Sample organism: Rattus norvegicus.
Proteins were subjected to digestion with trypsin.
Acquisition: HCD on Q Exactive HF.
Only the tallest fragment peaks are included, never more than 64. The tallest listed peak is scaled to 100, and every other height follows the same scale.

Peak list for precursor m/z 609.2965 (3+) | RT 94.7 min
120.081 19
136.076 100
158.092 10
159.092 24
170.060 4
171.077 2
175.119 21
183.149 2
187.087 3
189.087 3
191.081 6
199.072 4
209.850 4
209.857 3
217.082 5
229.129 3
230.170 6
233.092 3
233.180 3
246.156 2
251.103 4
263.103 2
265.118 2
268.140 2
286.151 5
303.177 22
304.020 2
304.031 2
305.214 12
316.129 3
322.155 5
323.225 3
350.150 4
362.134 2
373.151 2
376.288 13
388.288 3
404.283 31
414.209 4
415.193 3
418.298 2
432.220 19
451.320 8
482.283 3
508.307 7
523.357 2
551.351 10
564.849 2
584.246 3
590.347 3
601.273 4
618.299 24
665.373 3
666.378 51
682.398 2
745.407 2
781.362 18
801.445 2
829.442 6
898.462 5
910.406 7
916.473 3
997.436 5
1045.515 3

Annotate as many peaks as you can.
175.119 y1, 246.156 y2, 303.177 y3, 432.220 y4, 618.299 y5, 781.362 y6, 910.406 y7, 997.436 y8, 404.283 b1, 551.351 b2, 666.378 b3, 829.442 b4, 916.473 b5, 1045.515 b6, 158.092 y1-17, 229.129 y2-17, 286.151 y3-17, 414.209 y4-18, 415.193 y4-17, 601.273 y5-17, 898.462 b5-18, 376.288 a1, 523.357 a2, 801.445 a4, 189.087 int. SE-28, 199.072 int. SE-18, 217.082 int. SE, 233.092 int. YS-18, 251.103 int. YS, 263.103 int. FD, 316.129 int. WE, 322.155 int. YW-28, 350.150 int. YW, 373.151 int. WEG, 120.081 immonium F, 136.076 immonium Y, 159.092 immonium W, 305.214 tag ion

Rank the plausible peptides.
  [TMTpro]-VFDYSEYWEGAR (99%)

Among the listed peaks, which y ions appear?
y1, y2, y3, y4, y5, y6, y7 and y8.

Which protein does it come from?
Pyruvate carboxylase, mitochondrial (Pc, P52873), residues 831 to 842.

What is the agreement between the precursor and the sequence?
The calculated value is m/z 609.2954, and the resulting error is +1.8 ppm.